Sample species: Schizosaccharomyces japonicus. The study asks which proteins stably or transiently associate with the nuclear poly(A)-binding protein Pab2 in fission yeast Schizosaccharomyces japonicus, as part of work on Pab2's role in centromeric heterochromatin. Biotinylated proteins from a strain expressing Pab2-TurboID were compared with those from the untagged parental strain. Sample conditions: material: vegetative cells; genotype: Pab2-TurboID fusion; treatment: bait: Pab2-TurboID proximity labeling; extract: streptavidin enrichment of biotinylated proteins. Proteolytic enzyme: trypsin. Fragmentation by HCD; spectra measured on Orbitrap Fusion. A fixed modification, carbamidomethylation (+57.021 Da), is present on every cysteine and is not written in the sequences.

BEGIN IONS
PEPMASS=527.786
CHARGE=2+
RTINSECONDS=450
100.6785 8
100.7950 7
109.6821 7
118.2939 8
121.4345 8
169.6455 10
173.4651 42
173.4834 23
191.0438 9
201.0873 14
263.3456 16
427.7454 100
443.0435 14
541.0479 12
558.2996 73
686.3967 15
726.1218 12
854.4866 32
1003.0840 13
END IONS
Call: AEPAKPAQSR [highly likely]
Modifications: none; Bonds covered: 3 of 9; Protein: GYF domain-containing protein (mpd2, B6K087); Position in protein: 616-625; Precursor neutral mass: 1053.557 Da; Order not fixed by the main ion series: A1-E2, P3-A4, P6-R10
What each peak is:
- 427.7454: y8²⁺
- 558.2996: y5
- 854.4866: y8
- 686.3967: y6
- 201.0873: b2